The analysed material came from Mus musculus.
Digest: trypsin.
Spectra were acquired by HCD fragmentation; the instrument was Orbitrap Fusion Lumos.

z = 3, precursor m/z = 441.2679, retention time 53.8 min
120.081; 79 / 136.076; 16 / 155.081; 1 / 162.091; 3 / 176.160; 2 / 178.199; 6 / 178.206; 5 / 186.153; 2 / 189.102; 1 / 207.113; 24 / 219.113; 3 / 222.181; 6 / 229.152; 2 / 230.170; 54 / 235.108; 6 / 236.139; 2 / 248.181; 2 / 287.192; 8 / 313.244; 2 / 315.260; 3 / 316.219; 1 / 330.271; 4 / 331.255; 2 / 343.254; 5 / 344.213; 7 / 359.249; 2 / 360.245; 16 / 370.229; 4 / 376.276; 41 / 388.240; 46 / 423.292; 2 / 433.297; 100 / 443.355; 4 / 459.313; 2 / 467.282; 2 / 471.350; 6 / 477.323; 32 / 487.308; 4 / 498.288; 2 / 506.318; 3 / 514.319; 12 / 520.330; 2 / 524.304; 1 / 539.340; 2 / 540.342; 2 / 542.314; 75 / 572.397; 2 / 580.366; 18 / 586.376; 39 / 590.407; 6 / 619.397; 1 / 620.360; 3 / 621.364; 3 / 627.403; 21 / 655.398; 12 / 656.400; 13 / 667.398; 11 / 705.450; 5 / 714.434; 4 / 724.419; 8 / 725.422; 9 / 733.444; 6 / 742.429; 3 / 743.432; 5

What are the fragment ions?
120.081 -> imm(F), 155.081 -> internal-PG, 207.113 -> internal-SF-CO, 230.170 -> whole tag, 235.108 -> internal-SF, 287.192 -> b1, 359.249 -> y1-NH3, 360.245 -> a2, 370.229 -> b2-H2O, 376.276 -> y1, 388.240 -> b2, 433.297 -> y2, 467.282 -> b3-H2O, 514.319 -> a4, 524.304 -> b4-H2O, 542.314 -> b4, 580.366 -> y3, 627.403 -> a5, 655.398 -> b5, 667.398 -> y4, 714.434 -> a6, 724.419 -> b6-H2O, 742.429 -> b6

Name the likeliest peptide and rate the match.
[TMT6plex]-GTPGLSFGK[TMT6plex]
ID confidence: firm
Other contenders: nothing close